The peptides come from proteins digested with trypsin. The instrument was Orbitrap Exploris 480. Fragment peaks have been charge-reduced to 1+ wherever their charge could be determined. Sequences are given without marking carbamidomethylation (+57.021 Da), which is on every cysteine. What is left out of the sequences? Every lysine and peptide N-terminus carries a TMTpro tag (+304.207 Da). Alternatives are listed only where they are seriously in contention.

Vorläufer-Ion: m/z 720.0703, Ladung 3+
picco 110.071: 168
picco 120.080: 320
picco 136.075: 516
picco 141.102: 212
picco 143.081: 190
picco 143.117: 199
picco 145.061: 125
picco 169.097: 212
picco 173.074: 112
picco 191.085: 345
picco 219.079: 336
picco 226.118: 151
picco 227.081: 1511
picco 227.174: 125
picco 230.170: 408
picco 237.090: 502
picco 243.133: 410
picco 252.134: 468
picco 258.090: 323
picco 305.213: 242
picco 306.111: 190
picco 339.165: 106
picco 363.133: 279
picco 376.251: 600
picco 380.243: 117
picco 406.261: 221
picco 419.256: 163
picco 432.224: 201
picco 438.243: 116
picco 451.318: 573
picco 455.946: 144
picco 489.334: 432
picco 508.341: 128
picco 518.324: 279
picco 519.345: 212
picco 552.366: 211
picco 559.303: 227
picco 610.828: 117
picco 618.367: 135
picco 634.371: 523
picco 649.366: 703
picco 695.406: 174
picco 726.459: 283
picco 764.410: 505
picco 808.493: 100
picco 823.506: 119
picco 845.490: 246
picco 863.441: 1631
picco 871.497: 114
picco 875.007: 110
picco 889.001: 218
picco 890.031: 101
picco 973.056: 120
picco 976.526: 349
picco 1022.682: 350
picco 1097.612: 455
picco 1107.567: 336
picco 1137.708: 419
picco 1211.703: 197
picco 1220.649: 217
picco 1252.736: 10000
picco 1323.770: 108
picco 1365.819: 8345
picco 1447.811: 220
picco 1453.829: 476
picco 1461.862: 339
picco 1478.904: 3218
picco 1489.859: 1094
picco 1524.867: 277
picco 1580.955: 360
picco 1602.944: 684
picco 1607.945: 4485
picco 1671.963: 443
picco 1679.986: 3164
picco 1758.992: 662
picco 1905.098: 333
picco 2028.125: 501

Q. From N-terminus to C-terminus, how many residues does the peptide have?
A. The peptide is 15 residues long.

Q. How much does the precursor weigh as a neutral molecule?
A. 2157.189 Da; that is (m/z − 1.00728) times 3.

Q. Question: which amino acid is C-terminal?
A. Serine (S)

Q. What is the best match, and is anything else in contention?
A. AITKDDILEAVGAM[+15.9949]S (confidence 0.99)

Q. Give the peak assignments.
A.
  191.085 internal-AM[+15.9949]-CO
  219.079 internal-AM[+15.9949]
  227.174 internal-IL
  243.133 internal-LE
  305.213 cleaved tag
  306.111 y3-H2O
  363.133 y4-H2O
  376.251 b1
  489.334 b2
  764.410 internal-TKDD
  1022.682 b4
  1137.708 b5
  1252.736 b6
  1365.819 b7
  1478.904 b8
  1607.945 b9

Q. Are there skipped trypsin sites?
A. Missed after K4; count 1.

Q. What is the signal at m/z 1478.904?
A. That's b8 at m/z 1478.904, in other words the first 8 residues (AITKDDIL), charge 1+.

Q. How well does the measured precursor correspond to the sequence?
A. That is an error of +2.0 ppm, since the calculated m/z is 720.0689.

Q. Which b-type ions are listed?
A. b1, b2, b4, b5, b6, b7, b8 and b9.